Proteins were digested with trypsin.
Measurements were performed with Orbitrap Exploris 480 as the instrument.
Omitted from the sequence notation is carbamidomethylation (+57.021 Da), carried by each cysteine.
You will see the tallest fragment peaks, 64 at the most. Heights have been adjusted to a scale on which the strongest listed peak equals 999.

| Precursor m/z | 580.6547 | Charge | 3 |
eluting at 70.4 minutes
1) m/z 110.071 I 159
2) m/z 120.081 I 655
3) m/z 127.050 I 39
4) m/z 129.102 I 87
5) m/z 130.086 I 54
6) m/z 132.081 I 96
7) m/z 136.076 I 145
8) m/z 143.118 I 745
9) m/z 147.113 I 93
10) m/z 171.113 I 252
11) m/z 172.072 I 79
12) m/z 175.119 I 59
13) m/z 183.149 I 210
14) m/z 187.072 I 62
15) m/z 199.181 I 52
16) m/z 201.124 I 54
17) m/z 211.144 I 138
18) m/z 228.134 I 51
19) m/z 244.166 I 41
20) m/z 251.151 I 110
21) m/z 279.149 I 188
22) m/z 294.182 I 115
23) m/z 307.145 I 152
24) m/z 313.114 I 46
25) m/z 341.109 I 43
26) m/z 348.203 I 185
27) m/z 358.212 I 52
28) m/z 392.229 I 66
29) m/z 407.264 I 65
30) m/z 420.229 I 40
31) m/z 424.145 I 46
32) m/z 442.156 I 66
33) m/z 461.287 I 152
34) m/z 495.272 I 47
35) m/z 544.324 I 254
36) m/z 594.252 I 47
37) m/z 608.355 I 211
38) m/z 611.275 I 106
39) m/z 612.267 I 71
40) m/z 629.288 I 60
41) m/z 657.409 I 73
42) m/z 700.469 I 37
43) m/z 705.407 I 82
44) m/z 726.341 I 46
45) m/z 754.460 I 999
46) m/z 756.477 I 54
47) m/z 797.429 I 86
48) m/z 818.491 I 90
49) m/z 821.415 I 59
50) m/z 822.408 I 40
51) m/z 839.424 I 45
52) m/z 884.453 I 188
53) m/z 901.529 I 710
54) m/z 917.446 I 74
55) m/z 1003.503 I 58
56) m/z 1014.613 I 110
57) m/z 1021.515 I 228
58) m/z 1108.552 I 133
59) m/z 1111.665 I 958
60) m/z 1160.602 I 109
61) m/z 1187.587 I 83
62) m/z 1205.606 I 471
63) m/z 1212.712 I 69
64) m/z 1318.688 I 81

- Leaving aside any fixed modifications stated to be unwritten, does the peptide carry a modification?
  None to report.

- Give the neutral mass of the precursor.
  With 1.00728 as the proton mass, (m/z − 1.00728) × 3 = 1738.942 Da.

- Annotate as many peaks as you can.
  754.460 [y6] | 1111.665 [y9] | 143.118 [a2] | 901.529 [y7] | 120.081 [F immonium] | 544.324 [y4] | 171.113 [b2] | 608.355 [int PIHIF] | 183.149 [int PI-CO] | 348.203 [int PIH] | 110.071 [H immonium] | 461.287 [int PIHI] | 211.144 [int PI] | 294.182 [y2] | 1014.613 [y8] | 251.151 [int IH] | 611.275 [b7-H2O] | 147.113 [y1] | 129.102 [y1-H2O] | 797.429 [b15²⁺] | 705.407 [int PIFPIH] | 172.072 [int GN] | 657.409 [y5] | 612.267 [b7-NH3] | 1212.712 [y10] | 407.264 [y3] | 187.072 [int GE] | 629.288 [b7] | 821.415 [b9-H2O] | 130.086 [y1-NH3] | 358.212 [int PIF] | 228.134 [b3] | 495.272 [int FPIH] | 726.341 [b8] | 839.424 [b9]

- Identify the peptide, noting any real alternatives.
  GLGNGETPIFPIHIFK (firm)